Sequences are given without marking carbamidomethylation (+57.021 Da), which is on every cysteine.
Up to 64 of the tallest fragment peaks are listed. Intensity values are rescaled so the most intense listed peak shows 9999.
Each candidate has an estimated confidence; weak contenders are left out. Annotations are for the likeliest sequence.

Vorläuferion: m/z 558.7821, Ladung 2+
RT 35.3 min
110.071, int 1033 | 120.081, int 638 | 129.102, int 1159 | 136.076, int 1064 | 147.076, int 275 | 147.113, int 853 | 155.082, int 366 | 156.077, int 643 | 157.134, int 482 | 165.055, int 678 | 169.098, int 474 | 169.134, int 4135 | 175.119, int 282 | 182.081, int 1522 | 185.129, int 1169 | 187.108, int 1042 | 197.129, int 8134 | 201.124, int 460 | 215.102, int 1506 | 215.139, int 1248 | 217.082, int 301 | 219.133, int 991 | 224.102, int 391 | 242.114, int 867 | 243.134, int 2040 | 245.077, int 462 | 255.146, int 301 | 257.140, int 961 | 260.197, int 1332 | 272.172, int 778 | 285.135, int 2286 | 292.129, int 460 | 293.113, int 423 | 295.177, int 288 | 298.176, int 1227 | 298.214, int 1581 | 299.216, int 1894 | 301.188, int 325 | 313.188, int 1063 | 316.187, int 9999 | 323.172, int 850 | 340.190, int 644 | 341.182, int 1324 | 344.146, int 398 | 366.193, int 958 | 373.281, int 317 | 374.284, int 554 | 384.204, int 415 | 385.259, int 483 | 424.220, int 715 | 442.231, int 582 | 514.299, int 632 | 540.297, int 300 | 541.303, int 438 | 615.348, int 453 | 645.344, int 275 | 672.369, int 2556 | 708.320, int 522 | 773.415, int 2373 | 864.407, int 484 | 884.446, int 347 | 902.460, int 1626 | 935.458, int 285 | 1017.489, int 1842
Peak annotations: 175.119 = y1 | 272.172 = y2 | 385.259 = y3 | 514.299 = y4 | 615.348 = y5 | 672.369 = y6 | 773.415 = y7 | 902.460 = y8 | 1017.489 = y9 | 215.102 = b2 | 344.146 = b3 | 255.146 = y2-17 | 884.446 = y8-18 | 187.108 = a2
Candidates, best first: {"VDETGTELPR": "99%"}
Mods: none
Theoretical neutral mass: 1115.5459 Da
Source protein: Aminopeptidase (anpepb.1, A4FUN4)
Position in protein: 524-533
Organism: Danio rerio
Observed mass: 1115.550 Da
Order taken from the database: none

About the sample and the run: Organism of origin: Danio rerio. The proteins had been digested by trypsin. Acquisition: HCD on Orbitrap Exploris 480.